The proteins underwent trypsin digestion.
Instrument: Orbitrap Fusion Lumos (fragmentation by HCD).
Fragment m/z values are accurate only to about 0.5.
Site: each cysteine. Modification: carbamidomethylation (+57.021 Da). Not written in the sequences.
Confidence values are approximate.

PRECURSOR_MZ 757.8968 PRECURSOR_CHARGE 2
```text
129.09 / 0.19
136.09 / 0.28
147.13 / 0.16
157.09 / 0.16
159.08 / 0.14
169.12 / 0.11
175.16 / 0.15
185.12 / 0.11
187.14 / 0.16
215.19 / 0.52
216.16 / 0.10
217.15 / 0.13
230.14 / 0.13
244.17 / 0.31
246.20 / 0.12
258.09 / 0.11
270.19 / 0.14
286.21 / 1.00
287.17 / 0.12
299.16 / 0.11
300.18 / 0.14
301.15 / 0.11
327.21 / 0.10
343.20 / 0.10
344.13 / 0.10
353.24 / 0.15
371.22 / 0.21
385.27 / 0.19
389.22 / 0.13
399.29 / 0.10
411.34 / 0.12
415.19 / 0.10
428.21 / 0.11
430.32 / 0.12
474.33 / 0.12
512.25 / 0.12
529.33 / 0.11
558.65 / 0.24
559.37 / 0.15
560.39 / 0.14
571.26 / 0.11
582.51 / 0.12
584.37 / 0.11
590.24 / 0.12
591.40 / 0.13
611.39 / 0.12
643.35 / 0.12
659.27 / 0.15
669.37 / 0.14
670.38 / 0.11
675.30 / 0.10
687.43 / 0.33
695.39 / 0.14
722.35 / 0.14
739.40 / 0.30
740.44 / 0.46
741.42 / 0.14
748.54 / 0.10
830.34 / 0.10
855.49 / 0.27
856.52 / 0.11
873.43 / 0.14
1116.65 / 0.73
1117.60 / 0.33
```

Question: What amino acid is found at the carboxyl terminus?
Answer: It is lysine (K).

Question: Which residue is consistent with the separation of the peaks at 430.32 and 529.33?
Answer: Spacing 99.01 -> valine (V), residue mass 99.07.

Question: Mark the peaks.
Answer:
y1	147.13
y2	244.17
y3	343.20
y4	430.32
y5	529.33
y10	1116.65
b2	215.19
b3	286.21
b4	399.29
y1-H2O	129.09
b7-H2O	739.40
a2	187.14
b6 or y6	643.35
b7-NH3 or y7-H2O	740.44
b8-NH3 or y8-NH3	855.49
y10 iso1	1117.60

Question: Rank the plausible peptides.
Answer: VDAIPFNDNVSVPK
Confidence: 0.99

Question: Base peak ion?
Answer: m/z 286.21 is assigned as b3, that is, the first 3 residues (VDA), charge 1+.

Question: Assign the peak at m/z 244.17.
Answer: The ion y2 gives the peak at m/z 244.17; it corresponds to the last 2 residues (PK), charge 1+.

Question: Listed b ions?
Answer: b2, b3 and b4.

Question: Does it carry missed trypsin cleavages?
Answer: None present.